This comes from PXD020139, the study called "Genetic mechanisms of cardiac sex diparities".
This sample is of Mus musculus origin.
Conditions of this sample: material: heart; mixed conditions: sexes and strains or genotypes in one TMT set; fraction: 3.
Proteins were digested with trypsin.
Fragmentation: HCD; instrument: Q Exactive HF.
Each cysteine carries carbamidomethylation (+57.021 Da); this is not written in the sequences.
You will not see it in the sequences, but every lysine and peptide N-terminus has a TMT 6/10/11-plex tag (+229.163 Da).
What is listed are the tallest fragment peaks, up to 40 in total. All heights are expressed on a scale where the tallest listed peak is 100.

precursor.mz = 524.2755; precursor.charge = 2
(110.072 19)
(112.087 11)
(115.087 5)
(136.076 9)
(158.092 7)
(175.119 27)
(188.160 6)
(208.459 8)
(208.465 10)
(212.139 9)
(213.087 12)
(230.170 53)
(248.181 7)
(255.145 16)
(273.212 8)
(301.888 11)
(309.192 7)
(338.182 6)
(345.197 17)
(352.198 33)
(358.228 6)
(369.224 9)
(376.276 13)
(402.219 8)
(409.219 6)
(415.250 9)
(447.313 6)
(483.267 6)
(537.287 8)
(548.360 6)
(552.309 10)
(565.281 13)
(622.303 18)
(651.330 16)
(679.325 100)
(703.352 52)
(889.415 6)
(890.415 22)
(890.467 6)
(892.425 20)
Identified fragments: 175.119 -> y1+; 369.224 -> y3+; 483.267 -> y5+; 703.352 -> y7+; 345.197 -> b1+; 402.219 -> b2+; 565.281 -> b3+; 622.303 -> b4+; 679.325 -> b5+; 158.092 -> y1-NH3+; 255.145 -> y2-NH3+; 352.198 -> y3-NH3+; 409.219 -> y4-NH3+; 537.287 -> a3+; 651.330 -> a5+; 112.087 -> imm R-NH3; 136.076 -> imm Y; 230.170 -> tag ion
Rank 1: DGYGGPPR
Confidence: 99%
Modified residues: only the fixed ones
Formula: C43[13C]4H71N12[15N]O14
Theoretical neutral mass: 1046.5348 Da
Precursor error: +1.6 ppm
Explained intensity: 66%
Backbone bonds with an ion: 6 of 7
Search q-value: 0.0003
Observed mass: 1046.536 Da